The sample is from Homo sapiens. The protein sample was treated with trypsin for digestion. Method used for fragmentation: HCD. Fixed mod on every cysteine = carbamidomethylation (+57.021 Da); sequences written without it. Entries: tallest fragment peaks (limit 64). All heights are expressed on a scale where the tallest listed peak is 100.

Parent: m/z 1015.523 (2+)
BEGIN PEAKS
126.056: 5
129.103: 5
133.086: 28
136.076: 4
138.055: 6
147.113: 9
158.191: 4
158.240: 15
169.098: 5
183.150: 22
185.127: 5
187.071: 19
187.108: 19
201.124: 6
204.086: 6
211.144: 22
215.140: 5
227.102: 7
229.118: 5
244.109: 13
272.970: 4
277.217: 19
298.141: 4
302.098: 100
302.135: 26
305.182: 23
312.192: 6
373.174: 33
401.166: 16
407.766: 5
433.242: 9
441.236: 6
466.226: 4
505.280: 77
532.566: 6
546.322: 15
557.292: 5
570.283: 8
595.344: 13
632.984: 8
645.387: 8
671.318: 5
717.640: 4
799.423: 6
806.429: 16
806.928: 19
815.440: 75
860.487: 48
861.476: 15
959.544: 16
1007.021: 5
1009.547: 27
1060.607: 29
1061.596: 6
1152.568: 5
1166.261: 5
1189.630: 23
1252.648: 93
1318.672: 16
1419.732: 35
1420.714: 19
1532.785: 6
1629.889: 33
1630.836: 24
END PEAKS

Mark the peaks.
{"129.103": "y(1)-18", "147.113": "y(1)", "169.098": "int VS-18", "183.150": "int PL-28", "187.071": "b(2)", "187.108": "int VS", "201.124": "y(2)-17", "211.144": "int PL", "215.140": "int LT", "302.098": "b(3)", "305.182": "y(3)", "312.192": "int PLT", "373.174": "a(4)", "401.166": "b(4)", "433.242": "y(4)", "441.236": "int PLTE", "546.322": "y(5)", "645.387": "y(6)", "806.429": "y(15)-18^2", "806.928": "y(15)-17^2", "815.440": "y(15)^2", "860.487": "y(8)", "959.544": "y(9)", "1007.021": "parent-17^2", "1060.607": "y(10)", "1189.630": "y(11)", "1318.672": "y(12)", "1419.732": "y(13)", "1629.889": "y(15)"}

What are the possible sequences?
GEDVPLTEQ[+0.9840]TVSQVLQSAK
Confidence in the match: near certain